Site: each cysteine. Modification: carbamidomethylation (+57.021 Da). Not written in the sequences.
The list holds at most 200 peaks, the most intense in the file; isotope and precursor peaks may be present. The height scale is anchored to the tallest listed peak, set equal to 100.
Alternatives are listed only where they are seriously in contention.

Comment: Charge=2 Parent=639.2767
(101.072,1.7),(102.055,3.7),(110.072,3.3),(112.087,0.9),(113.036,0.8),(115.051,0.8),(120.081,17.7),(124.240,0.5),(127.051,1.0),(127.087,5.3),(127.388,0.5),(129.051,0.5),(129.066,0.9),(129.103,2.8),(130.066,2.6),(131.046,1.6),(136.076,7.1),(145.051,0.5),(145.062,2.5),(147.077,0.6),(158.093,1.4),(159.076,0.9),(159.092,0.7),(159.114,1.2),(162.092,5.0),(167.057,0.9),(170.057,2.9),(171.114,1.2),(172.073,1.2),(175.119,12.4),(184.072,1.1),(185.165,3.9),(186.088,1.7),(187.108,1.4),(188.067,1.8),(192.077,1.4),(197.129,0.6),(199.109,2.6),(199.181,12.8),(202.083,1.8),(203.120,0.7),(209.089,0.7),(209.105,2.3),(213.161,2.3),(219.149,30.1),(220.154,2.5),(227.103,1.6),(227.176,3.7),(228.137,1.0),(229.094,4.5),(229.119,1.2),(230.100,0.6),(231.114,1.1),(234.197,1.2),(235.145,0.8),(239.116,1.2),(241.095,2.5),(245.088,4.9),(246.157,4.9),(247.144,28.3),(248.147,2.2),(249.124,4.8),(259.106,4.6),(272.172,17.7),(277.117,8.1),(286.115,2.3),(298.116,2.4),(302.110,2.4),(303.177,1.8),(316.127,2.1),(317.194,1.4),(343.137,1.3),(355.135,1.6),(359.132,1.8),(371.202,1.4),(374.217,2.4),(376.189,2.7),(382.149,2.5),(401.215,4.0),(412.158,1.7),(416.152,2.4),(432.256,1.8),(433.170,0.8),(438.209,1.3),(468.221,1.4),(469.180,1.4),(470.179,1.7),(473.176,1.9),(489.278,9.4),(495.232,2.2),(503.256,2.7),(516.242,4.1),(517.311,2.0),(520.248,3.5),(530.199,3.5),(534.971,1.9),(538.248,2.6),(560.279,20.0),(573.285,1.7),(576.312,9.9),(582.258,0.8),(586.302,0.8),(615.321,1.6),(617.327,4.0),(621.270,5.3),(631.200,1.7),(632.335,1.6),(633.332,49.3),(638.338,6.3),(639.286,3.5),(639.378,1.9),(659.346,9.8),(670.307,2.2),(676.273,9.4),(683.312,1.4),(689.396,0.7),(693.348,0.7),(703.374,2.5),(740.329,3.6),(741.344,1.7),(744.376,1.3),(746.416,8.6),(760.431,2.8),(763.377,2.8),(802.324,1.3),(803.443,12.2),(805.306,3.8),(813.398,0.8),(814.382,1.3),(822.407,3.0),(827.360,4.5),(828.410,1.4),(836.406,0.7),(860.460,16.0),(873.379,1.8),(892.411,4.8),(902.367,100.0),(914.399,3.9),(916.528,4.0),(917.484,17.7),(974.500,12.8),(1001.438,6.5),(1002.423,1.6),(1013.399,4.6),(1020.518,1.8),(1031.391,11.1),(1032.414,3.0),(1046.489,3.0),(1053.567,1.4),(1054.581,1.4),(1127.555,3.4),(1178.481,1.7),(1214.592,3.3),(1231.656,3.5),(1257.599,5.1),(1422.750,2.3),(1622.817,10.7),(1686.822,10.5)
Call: VFEPECDEPR
Match confidence: 0.99
PTMs: only the fixed ones; Chemical formula: C54H80N14O20S; Calculated mass: 1276.5394 Da; Backbone bonds with an ion: 8 of 9
Fragment annotation:
imm. E: 102.055
imm. R-NH3: 112.087
imm. F: 120.081
y1-NH3: 158.093
y1: 175.119
a2: 219.149
a2 M+1: 220.154
b2: 247.144
b2 M+1: 248.147
y2: 272.172
b3: 376.189
y3: 401.215
y4: 516.242
int PECDE: 631.200
y5: 676.273
y7: 902.367
y8-H2O: 1013.399
y9: 1178.481

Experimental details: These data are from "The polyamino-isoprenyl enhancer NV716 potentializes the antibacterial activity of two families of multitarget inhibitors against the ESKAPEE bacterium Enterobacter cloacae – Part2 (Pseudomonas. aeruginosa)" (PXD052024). The sample was taken from Pseudomonas aeruginosa BWHPSA046. Sample conditions: strain: PAO1; material: total cell lysate; extract: streptavidin enrichment of desthiobiotin-clicked proteins. Digestion of the proteins employed trypsin. The peptides were measured on Q Exactive Plus. Charge deconvolution was applied to those fragments whose charge was readable.